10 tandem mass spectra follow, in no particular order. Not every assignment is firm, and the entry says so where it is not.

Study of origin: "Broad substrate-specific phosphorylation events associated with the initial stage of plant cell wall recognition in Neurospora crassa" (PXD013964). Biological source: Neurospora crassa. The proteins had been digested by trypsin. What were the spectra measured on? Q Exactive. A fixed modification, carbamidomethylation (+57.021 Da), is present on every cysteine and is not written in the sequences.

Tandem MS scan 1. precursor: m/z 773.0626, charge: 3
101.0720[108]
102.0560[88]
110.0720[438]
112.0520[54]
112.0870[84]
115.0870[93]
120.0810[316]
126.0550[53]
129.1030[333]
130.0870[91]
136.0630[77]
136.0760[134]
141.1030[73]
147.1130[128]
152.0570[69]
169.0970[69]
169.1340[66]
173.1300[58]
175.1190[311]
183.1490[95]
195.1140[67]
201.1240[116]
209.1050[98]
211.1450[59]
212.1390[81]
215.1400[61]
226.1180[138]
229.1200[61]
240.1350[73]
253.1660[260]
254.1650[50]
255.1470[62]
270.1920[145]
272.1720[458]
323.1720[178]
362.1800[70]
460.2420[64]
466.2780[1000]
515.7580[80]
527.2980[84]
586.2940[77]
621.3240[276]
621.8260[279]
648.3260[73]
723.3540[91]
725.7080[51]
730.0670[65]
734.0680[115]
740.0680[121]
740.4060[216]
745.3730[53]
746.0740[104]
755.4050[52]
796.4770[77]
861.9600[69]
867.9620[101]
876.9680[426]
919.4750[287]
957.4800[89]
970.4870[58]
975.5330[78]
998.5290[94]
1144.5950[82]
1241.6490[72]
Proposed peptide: IRPSKVDSDLDSIRST(ph)PPPR via the M+1 peak (likely, 80%); alternatively IRPSKVDSDLDSIRS(ph)TPPPR via the M+1 peak (long shot, 5%); alternatively anything else (long shot, 15%)
Peak identities (first sequence): 112.0870 = R-17 immonium | 175.1190 = y1 | 253.1660 = b2-17 | 255.1470 = y2-17 | 270.1920 = b2 | 272.1720 = y2 | 466.2780 = y4 | 740.0680 = prec-98(3+) | 740.4060 = prec-98(3+) isotope | 876.9680 = b16-98(2+) | 998.5290 = b9

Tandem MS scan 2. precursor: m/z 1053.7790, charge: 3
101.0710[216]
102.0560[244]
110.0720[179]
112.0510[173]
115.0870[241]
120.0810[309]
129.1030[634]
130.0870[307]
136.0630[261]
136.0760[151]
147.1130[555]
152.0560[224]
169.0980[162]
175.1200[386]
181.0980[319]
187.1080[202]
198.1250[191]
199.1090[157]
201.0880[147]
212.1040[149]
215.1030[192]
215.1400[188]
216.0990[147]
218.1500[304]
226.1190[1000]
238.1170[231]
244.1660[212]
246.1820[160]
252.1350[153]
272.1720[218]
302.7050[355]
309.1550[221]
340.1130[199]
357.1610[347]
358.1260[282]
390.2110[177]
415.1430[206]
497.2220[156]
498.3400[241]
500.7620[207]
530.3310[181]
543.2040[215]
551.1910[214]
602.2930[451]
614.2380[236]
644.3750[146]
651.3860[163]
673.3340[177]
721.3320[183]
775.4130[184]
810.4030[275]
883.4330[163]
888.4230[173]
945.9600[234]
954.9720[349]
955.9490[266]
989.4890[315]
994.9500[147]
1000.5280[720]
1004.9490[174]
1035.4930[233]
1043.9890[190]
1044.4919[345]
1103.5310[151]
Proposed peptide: LEDDGPTSAPT(ph)PATMGT(ph)PQMPQMNGVQVK via the M+1 peak (long shot, 20%); alternatively LEDDGPTS(ph)APTPATMGT(ph)PQMPQMNGVQVK via the M+1 peak (long shot, 10%); alternatively LEDDGPTSAPTPAT(ph)MGT(ph)PQMPQMNGVQVK via the M+1 peak (long shot, 5%); alternatively LEDDGPT(ph)SAPTPATMGT(ph)PQMPQMNGVQVK via the M+1 peak (long shot, 5%); alternatively anything else (toss-up, 60%)
Peak identities (first sequence): 101.0710 = Q immonium | 102.0560 = E immonium | 129.1030 = y1-18 | 130.0870 = y1-17 | 147.1130 = y1 | 215.1400 = a2 | 246.1820 = y2 | 500.7620 = y9(2+) | 530.3310 = y5 | 644.3750 = y6 | 775.4130 = y7 | 1000.5280 = y9

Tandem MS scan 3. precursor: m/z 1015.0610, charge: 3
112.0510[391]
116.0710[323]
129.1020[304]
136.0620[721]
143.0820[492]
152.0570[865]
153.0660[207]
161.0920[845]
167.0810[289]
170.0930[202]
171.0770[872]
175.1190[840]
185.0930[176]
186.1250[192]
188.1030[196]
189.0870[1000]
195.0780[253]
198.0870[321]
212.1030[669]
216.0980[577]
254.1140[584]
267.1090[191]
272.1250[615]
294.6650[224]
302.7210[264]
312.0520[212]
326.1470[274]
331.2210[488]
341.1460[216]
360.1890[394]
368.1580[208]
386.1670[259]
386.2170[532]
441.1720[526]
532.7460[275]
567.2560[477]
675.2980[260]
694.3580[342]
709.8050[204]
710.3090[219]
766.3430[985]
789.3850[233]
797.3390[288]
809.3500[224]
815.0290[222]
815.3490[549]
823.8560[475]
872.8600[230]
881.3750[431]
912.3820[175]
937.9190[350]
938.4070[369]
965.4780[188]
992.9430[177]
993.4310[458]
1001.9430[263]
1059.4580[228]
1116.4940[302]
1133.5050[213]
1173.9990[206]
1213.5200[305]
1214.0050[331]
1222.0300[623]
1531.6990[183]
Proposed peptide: TSTNPNNDQLDDLS(ph)TDS(ph)SEEMGAERR via the M+1 peak (toss-up, 50%); alternatively TSTNPNNDQLDDLS(ph)TDSS(ph)EEMGAERR via the M+1 peak (long shot, 25%); alternatively anything else (long shot, 25%)
Peak identities (first sequence): 161.0920 = a2 | 171.0770 = b2-18 | 175.1190 = y1 | 189.0870 = b2 | 272.1250 = b3-18 | 294.6650 = y5(2+) | 326.1470 = internal NPN | 331.2210 = y2 | 360.1890 = y6(2+) | 386.1670 = b4-18 | 441.1720 = internal PNND | 532.7460 = y9(2+) | 567.2560 = y10-98(2+) | 675.2980 = y12-98(2+) | 872.8600 = y15-98(2+) | 1133.5050 = y10-98

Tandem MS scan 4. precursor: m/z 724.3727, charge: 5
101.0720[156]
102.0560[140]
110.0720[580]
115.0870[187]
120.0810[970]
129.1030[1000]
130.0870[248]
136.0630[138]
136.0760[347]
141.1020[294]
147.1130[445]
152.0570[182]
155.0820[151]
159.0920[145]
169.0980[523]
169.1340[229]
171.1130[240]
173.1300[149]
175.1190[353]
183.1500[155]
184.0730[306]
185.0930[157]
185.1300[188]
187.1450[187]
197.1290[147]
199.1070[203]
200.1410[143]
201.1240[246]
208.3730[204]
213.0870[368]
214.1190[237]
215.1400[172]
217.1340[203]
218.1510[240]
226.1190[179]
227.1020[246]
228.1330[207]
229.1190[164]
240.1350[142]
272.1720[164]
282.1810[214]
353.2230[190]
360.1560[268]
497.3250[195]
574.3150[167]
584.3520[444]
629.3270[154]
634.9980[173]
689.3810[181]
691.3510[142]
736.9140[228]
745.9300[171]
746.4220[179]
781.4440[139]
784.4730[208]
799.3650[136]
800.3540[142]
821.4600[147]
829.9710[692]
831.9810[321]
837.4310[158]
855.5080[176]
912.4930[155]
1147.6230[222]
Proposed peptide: INGDAPSRPQT(ph)PAETLASAPALALNSHASLPSRPK via the M+2 peak (toss-up, 50%); alternatively INGDAPS(ph)RPQTPAETLASAPALALNSHASLPSRPK via the M+2 peak (long shot, 20%); alternatively IN(deam)GDAPS(ph)RPQTPAETLASAPALALNSHASLPSRPK via the M+1 peak (long shot, 10%); alternatively anything else (long shot, 20%)
Peak identities (first sequence): 101.0720 = Q immonium | 102.0560 = E immonium | 110.0720 = H immonium | 129.1030 = y1-18 | 130.0870 = y1-17 | 147.1130 = y1 | 200.1410 = a2 | 228.1330 = b2 | 240.1350 = internal APA | 282.1810 = internal PAL | 584.3520 = y5 | 689.3810 = y13(2+) | 736.9140 = y14-18(2+) | 745.9300 = y14(2+) | 781.4440 = y15(2+) | 784.4730 = y7 | 799.3650 = b15-18(2+) | 821.4600 = y16-17(2+) | 829.9710 = y16(2+) | 855.5080 = y8

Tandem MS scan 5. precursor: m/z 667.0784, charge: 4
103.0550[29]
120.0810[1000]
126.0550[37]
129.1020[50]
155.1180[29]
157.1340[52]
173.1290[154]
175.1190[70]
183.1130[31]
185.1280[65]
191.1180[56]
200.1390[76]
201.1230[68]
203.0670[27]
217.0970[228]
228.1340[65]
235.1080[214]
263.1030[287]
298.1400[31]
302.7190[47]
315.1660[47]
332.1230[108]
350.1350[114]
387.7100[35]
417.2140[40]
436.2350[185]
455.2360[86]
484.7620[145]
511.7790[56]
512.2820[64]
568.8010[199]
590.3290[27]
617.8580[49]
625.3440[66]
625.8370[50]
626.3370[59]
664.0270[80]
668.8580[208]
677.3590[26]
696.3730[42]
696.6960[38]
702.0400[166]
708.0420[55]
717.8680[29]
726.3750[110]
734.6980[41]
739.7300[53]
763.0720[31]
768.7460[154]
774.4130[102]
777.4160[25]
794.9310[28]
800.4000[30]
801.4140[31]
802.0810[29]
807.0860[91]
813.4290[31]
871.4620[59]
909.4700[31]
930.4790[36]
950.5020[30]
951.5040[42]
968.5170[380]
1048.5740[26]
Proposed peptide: FDSLNLS(ph)NAGSRPRTPPPSSSALGR via the M+1 peak (toss-up, 40%); alternatively FDSLNLSNAGS(ph)RPRTPPPSSSALGR via the M+1 peak (long shot, 35%); alternatively FDSLNLSNAGSRPRT(ph)PPPSSSALGR via the M+1 peak (long shot, 10%); alternatively anything else (long shot, 15%)
Peak identities (first sequence): 120.0810 = F immonium | 157.1340 = internal AL-28 | 173.1290 = internal SL-28 | 175.1190 = y1 | 183.1130 = internal SL-18 | 185.1280 = internal AL | 200.1390 = internal LN-28 | 201.1230 = internal SL | 203.0670 = internal DS | 228.1340 = internal LN | 235.1080 = a2 | 263.1030 = b2 | 315.1660 = internal SLN | 332.1230 = b3-18 | 350.1350 = b3 | 387.7100 = y8(2+) | 436.2350 = y9(2+) | 484.7620 = y10(2+) | 590.3290 = y6 | 677.3590 = y7 | 734.6980 = y21(3+) | 774.4130 = y8 | 871.4620 = y9 | 950.5020 = y10-18 | 951.5040 = y10-18 isotope | 968.5170 = y10

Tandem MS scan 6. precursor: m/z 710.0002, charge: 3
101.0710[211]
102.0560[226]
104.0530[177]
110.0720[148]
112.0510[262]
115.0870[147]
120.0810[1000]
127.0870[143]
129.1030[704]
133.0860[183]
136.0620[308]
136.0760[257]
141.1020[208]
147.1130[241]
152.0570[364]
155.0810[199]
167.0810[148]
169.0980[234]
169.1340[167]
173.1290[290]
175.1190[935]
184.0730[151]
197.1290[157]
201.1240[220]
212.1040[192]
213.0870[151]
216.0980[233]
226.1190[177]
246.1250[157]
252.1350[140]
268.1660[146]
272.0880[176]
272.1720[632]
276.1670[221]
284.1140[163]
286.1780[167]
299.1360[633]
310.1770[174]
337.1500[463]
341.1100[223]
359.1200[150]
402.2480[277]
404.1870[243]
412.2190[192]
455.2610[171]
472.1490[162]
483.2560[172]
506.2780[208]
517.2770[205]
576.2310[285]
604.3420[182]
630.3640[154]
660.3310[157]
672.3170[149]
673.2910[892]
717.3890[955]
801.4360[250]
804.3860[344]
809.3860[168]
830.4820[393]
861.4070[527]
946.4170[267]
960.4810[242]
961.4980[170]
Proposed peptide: ARS(ph)WVTETGVVGPNTSETR via the M+1 peak (toss-up, 40%); alternatively ARSWVT(ph)ETGVVGPNTSETR via the M+1 peak (long shot, 20%); alternatively S(ph)GTNSPAPEPQANGSRPKPR (long shot, 15%); alternatively ARSWVTET(ph)GVVGPNTSETR via the M+1 peak (long shot, 10%); alternatively anything else (long shot, 15%)
Peak identities (first sequence): 102.0560 = E immonium | 175.1190 = y1 | 276.1670 = y2 | 804.3860 = y7 | 861.4070 = y8 | 960.4810 = y9

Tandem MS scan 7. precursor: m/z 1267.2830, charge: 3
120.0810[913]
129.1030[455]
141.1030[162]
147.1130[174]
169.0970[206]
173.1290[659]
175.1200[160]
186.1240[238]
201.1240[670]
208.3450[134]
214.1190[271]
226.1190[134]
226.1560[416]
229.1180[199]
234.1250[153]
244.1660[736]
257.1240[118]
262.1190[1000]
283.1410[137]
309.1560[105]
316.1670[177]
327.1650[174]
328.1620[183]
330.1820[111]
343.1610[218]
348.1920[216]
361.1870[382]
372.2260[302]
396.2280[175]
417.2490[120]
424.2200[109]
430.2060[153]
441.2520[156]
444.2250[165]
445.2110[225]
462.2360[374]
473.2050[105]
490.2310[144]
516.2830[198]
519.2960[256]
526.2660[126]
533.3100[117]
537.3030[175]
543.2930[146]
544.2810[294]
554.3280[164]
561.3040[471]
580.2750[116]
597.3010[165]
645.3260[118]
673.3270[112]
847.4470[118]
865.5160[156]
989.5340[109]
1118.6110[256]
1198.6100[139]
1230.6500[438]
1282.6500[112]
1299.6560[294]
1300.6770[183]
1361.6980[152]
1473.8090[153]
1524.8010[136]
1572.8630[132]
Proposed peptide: SIFNVESTTPAGTPASNNIFGAPKS(ph)PGSGLSNVFGAPK via the M+1 peak (very likely, 85%); alternatively anything else (long shot, 15%)
Peak identities: 120.0810 = F immonium | 129.1030 = y1-18 | 141.1030 = internal PA-28 | 147.1130 = y1 | 169.0970 = internal PA | 173.1290 = a2 | 186.1240 = internal NV-28 | 201.1240 = b2 | 214.1190 = internal NV | 226.1190 = internal PAG | 226.1560 = y2-18 | 229.1180 = internal VE | 234.1250 = internal FN-28 | 244.1660 = y2 | 262.1190 = internal FN | 327.1650 = internal TPAG | 330.1820 = b3-18 | 343.1610 = internal NVE | 348.1920 = b3 | 361.1870 = internal FNV | 372.2260 = y4 | 424.2200 = internal PAGTP | 444.2250 = b4-18 | 445.2110 = b4-17 | 462.2360 = b4 | 490.2310 = internal FNVE | 519.2960 = y5 | 533.3100 = a5 | 543.2930 = b5-18 | 544.2810 = b5-17 | 561.3040 = b5 | 597.3010 = internal PASNNI | 673.3270 = b6-17 | 989.5340 = y10 | 1230.6500 = y13 | 1361.6980 = y29-98(2+)

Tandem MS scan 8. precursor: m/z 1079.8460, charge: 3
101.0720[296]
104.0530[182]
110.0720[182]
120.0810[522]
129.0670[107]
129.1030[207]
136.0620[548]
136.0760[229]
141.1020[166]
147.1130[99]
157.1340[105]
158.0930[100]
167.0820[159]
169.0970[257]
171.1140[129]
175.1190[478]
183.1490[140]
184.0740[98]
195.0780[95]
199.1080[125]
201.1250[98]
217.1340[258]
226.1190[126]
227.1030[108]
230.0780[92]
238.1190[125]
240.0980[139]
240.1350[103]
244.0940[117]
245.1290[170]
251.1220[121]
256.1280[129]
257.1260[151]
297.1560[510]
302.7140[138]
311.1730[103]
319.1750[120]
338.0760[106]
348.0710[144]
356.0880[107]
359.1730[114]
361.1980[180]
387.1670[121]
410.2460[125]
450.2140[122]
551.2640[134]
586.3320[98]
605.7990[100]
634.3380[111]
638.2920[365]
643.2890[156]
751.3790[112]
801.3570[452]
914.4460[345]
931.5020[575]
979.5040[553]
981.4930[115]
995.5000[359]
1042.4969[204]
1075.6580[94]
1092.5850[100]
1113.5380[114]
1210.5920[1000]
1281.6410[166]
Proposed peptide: not identified

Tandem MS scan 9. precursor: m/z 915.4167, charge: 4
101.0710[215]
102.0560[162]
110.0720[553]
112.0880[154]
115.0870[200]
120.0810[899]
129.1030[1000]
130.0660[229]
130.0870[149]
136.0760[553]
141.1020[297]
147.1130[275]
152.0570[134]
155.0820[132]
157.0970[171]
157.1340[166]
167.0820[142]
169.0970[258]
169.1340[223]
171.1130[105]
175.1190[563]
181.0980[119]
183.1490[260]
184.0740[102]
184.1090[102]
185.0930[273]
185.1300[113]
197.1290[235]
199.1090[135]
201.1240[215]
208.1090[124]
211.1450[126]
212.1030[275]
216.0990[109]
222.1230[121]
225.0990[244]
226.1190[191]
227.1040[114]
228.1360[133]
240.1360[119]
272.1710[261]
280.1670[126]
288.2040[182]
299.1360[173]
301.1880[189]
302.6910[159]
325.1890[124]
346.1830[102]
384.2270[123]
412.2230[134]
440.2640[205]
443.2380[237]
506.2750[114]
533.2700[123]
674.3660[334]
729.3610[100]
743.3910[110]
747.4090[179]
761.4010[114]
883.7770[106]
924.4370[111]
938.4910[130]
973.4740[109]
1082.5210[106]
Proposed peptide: SPNLS(ph)PSHNHQQSLSTAVSEGDSSRPDSPAPFSR via the M+2 peak (long shot, 25%); alternatively SPNLSPS(ph)HNHQQSLSTAVSEGDSSRPDSPAPFSR via the M+2 peak (long shot, 10%); alternatively SPNLSPSHNHQQS(ph)LSTAVSEGDSSRPDSPAPFSR via the M+2 peak (long shot, 5%); alternatively SPNLSPSHNHQQSLSTAVS(ph)EGDSSRPDSPAPFSR via the M+2 peak (long shot, 5%); alternatively anything else (toss-up, 55%)
Peak identities (first sequence): 101.0710 = Q immonium | 102.0560 = E immonium | 110.0720 = H immonium | 112.0880 = R-17 immonium | 120.0810 = F immonium | 157.0970 = a2 | 167.0820 = b2-18 | 175.1190 = y1 | 185.0930 = b2 | 299.1360 = b3 | 325.1890 = internal PNL | 384.2270 = a4 | 412.2230 = b4 | 506.2750 = y4 | 674.3660 = y6 | 743.3910 = y7-18 | 761.4010 = y7 | 973.4740 = y9

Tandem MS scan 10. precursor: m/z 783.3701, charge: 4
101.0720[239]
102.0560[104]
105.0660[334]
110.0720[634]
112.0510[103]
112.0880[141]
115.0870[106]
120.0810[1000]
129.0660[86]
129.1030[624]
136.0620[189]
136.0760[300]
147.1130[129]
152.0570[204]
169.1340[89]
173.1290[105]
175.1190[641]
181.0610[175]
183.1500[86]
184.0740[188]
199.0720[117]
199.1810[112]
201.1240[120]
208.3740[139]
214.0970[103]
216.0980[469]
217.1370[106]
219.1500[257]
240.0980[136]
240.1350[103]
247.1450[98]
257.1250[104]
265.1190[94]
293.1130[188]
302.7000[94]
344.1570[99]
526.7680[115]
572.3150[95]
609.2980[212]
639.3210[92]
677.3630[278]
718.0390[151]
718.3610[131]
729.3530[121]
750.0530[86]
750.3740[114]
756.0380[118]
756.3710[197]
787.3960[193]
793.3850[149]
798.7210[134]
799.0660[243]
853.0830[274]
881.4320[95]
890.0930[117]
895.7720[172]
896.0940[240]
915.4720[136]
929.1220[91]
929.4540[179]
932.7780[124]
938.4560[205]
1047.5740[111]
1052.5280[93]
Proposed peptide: VFSQTNS(ph)PLRPASASTESHHQTNPASAAR via the M+1 peak (toss-up, 40%); alternatively VFS(ph)QTNSPLRPASASTESHHQTNPASAAR via the M+1 peak (long shot, 15%); alternatively VFSQTNSPLRPASAS(ph)TESHHQTNPASAAR via the M+1 peak (long shot, 10%); alternatively VFSQTNSPLRPAS(ph)ASTESHHQTNPASAAR via the M+1 peak (long shot, 10%); alternatively anything else (long shot, 25%)
Peak identities (first sequence): 101.0720 = Q immonium | 102.0560 = E immonium | 110.0720 = H immonium | 112.0880 = R-17 immonium | 120.0810 = F immonium | 175.1190 = y1 | 219.1500 = a2 | 247.1450 = b2 | 344.1570 = internal QTN | 526.7680 = y10(2+) | 572.3150 = y6 | 787.3960 = y8 | 890.0930 = y25(3+) | 915.4720 = y9 | 932.7780 = y26(3+) | 1052.5280 = y10